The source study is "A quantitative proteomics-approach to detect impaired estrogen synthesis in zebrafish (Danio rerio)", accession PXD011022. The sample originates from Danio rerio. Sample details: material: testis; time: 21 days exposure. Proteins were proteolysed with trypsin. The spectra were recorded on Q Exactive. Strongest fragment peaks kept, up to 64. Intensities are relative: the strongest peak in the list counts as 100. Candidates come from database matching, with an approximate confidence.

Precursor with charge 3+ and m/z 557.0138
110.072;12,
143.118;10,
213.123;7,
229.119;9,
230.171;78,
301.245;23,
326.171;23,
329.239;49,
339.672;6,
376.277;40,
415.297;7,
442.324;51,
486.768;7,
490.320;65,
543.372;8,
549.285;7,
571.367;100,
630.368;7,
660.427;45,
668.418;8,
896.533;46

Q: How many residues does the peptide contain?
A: Its length is 11 residues.

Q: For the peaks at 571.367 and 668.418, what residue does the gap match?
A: Gap 97.051: proline (P), residue mass 97.053.

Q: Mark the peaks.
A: 229.119 = int LD, 230.171 = intact tag, 301.245 = a1, 326.171 = int PLD, 329.239 = b1, 376.277 = y1, 442.324 = b2, 490.320 = y2, 543.372 = a3, 571.367 = b3, 660.427 = y4, 668.418 = b4, 896.533 = b6

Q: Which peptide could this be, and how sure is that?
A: [TMT6plex]-VIEPLDIGINK[TMT6plex]
Conf.: secure, 99%

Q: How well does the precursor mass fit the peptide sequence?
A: Error -1.9 ppm vs. calculated m/z 557.0149.

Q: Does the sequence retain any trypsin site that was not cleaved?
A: Count: 0.

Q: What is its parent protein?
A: Uncharacterized protein col6a3 isoform X1 (col6a3, A0AC58GGD6), residues 665 to 675.